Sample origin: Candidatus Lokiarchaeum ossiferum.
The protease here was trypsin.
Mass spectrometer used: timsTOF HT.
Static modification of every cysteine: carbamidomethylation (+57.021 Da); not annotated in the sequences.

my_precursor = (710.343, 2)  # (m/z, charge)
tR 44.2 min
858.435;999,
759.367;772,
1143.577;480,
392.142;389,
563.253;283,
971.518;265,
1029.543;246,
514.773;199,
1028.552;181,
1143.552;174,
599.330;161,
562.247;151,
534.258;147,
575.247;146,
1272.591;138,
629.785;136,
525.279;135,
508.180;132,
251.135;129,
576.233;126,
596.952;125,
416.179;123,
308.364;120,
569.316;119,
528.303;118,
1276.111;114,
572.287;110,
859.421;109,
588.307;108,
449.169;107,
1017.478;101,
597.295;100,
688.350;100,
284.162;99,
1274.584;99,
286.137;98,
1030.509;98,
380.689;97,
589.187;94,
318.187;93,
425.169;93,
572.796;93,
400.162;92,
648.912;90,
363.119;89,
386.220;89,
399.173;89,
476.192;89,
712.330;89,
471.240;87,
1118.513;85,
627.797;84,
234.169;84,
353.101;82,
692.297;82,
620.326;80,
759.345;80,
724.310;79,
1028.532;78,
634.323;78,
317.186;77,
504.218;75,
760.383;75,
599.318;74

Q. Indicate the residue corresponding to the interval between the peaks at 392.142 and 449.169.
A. The gap amounts to 57.027; the matching residue is glycine (G) at residue mass 57.021.

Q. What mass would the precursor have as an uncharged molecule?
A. Neutral mass: 1418.671 Da; formula: (m/z − 1.00728) × 2.

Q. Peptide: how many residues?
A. It has 12 residues.

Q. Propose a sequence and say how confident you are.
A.
1) FEDGLVCAMIHK, confident

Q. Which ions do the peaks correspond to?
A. 528.30: y4, 599.33: y5, 759.37: y6, 858.44: y7, 971.52: y8, 1028.53: y9, 514.77: y9++, 1143.58: y10, 572.29: y10++, 1272.59: y11, 392.14: b3, 449.17: b4, 562.25: b5, 627.80: y11-H2O++, 1118.51: b10-H2O, 534.26: a5, 363.12: int. CAM